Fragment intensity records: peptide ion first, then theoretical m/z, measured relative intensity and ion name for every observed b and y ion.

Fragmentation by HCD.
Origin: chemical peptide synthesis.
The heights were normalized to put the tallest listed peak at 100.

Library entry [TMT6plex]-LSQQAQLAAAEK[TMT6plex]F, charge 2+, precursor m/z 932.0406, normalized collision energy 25
[343.254:59] <b1>
[430.286:25] <b2>
[523.344:52] <y2>
[558.345:32] <b3>
[652.387:24] <y3>
[686.403:42] <b4>
[723.424:38] <y4>
[757.441:32] <b5>
[794.461:42] <y5>
[849.501:100] <b12^2>
[865.498:47] <y6>
[885.499:35] <b6>
[978.582:31] <y7>
[998.583:38] <b7>
[1069.620:26] <b8>
[1106.641:16] <y8>
[1140.657:19] <b9>
[1211.695:11] <b10>
[1305.736:9] <y10>
[1340.737:11] <b11>
[1520.827:16] <y12>

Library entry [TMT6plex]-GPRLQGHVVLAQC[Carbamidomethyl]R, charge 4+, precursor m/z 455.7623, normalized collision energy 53
[168.078:4] <y2^2>
[175.119:99] <y1>
[270.676:92] <b3^2>
[287.192:76] <b1>
[327.218:14] <b4^2>
[335.150:38] <y2>
[384.244:8] <b2>
[391.248:83] <b5^2>
[419.758:100] <b6^2>
[453.280:13] <b11^3>
[463.208:30] <y3>
[488.288:76] <b7^2>
[534.245:76] <y4>
[537.822:4] <b8^2>
[540.346:11] <b3>
[647.329:54] <y5>
[653.430:24] <b4>
[746.398:12] <y6>
[781.488:13] <b5>
[838.510:50] <b6>
[975.569:5] <b7>

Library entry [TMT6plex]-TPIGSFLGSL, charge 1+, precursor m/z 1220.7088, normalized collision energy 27
[331.218:48] <b1>
[389.239:1] <y4>
[428.271:1] <b2>
[536.308:1] <y5>
[541.355:36] <b3>
[598.376:16] <b4>
[680.361:3] <y7>
[685.408:24] <b5>
[832.477:41] <b6>
[890.498:100] <y9>
[945.561:63] <b7>
[1002.582:28] <b8>
[1089.614:30] <b9>

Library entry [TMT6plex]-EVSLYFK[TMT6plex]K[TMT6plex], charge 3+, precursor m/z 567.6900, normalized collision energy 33
[359.213:100] <b1>
[367.270:14] <y2^2>
[376.276:58] <y1>
[440.805:34] <y3^2>
[458.281:41] <b2>
[522.336:50] <y4^2>
[545.313:34] <b3>
[578.878:26] <y5^2>
[622.394:78] <y6^2>
[658.397:34] <b4>
[663.397:41] <b7^2>
[671.929:92] <y7^2>
[733.534:10] <y2>
[821.461:18] <b5>
[880.602:11] <y3>
[968.529:7] <b6>
[1043.665:8] <y4>
[1243.781:3] <y6>

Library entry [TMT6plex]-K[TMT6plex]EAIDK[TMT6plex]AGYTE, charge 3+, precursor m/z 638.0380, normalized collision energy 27
[148.060:6] <y1>
[249.108:23] <y2>
[294.218:12] <b1^2>
[358.739:41] <b2^2>
[394.258:33] <b3^2>
[450.800:31] <b4^2>
[508.313:100] <b5^2>
[540.230:4] <y5>
[686.942:14] <b6^2>
[722.461:10] <b7^2>
[750.971:14] <b8^2>
[787.508:4] <b3>
[832.503:22] <b9^2>
[883.027:5] <b10^2>
[897.488:33] <y6>
[1012.515:13] <y7>
[1125.599:7] <y8>
[1196.636:10] <y9>

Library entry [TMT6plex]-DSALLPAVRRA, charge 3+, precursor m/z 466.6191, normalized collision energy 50
[246.156:12] <y2>
[251.166:4] <y4^2>
[335.211:8] <y6^2>
[345.197:31] <b1>
[432.229:87] <b2>
[501.326:2] <y4>
[503.266:100] <b3>
[527.330:1] <y10^2>
[572.363:2] <y5>
[616.350:17] <b4>
[669.415:5] <y6>
[729.434:1] <b5>
[782.500:1] <y7>

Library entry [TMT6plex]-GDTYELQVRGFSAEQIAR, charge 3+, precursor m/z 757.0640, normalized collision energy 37
[175.119:100] <y1>
[246.156:9] <y2>
[402.219:55] <b2>
[487.299:36] <y4>
[503.266:27] <b3>
[646.346:18] <b9^2>
[666.330:45] <b4>
[687.378:9] <y6>
[737.910:64] <y13^2>
[748.391:9] <b11^2>
[774.410:27] <y7>
[791.907:18] <b12^2>
[795.372:91] <b5>
[827.425:18] <b13^2>
[891.947:64] <b14^2>
[908.456:27] <b6>
[921.479:9] <y8>
[934.487:45] <y16^2>
[955.976:55] <b15^2>
[978.500:45] <y9>
[1012.518:18] <b16^2>
[1036.515:18] <b7>
[1048.036:18] <b17^2>

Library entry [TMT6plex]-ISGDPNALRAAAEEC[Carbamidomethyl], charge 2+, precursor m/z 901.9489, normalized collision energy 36
[179.048:8] <y1>
[308.091:3] <y2>
[343.254:29] <b1>
[430.286:9] <b2>
[487.308:4] <b3>
[577.330:4] <b9^2>
[602.335:100] <b4>
[612.849:1] <b10^2>
[648.367:2] <b11^2>
[683.886:1] <b12^2>
[748.407:5] <b13^2>
[806.346:1] <y7>
[812.928:5] <b14^2>
[813.430:9] <b6>
[884.468:5] <b7>
[919.430:1] <y8>
[990.467:1] <y9>
[997.552:2] <b8>
[1201.563:27] <y11>

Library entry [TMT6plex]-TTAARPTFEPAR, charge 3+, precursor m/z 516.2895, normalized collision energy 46
[175.119:100] <y1>
[246.156:5] <y2>
[331.218:19] <b1>
[343.209:76] <y3>
[365.724:11] <b5^2>
[409.214:2] <y7^2>
[414.250:9] <b6^2>
[432.266:38] <b2>
[464.774:12] <b7^2>
[472.251:8] <y4>
[487.264:1] <y8^2>
[503.303:55] <b3>
[538.309:8] <b8^2>
[558.301:3] <y10^2>
[574.340:25] <b4>
[602.830:13] <b9^2>
[608.825:2] <y11^2>
[619.320:17] <y5>
[651.356:2] <b10^2>
[720.367:15] <y6>
[817.420:37] <y7>